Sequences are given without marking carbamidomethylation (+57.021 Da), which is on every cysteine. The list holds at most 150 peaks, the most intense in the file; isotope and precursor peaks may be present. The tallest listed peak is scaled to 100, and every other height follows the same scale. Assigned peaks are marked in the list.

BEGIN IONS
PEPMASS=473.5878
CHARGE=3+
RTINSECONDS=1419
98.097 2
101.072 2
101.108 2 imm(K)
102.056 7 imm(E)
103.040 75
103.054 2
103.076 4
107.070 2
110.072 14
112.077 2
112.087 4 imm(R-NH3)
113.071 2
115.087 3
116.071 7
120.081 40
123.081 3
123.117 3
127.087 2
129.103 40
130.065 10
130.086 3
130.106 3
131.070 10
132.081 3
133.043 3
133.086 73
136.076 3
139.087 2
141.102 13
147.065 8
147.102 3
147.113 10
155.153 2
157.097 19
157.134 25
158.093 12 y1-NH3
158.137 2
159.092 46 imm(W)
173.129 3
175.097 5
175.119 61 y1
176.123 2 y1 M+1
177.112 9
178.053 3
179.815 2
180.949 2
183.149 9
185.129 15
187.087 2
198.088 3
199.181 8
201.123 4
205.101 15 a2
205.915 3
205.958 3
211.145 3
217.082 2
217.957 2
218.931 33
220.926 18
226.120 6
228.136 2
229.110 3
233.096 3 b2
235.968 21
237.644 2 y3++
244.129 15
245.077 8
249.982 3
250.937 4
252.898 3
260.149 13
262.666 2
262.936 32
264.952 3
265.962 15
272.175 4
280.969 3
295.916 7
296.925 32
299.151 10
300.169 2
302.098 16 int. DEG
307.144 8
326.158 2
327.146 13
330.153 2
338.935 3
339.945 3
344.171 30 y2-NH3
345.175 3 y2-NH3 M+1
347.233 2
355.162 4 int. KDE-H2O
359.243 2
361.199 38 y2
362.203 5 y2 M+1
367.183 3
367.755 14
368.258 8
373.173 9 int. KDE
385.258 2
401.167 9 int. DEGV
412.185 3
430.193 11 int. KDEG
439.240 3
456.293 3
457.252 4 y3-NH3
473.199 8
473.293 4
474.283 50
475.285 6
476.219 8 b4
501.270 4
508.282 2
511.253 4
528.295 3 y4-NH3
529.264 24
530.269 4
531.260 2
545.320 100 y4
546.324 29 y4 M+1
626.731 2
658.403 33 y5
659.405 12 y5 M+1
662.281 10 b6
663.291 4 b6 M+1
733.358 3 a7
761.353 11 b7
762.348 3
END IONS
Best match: TMKDEGVIALWR (0.99)
Modified residues: none | Error: +2.0 ppm | Backbone bonds with an ion: 8 of 11 | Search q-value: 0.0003

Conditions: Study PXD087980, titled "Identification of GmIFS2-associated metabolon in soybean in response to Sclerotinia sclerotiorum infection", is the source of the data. organism=Glycine max. Stem protein extract; anti-GFP magnetic bead co-IP; on-bead trypsin digestion; HLB cleanup; Easy-nLC 1000 C18 nano-LC, 150 min gradient; Q Exactive top-10 DDA, m/z 300–2000. Enzyme used for proteolysis: trypsin. The data come from Q Exactive.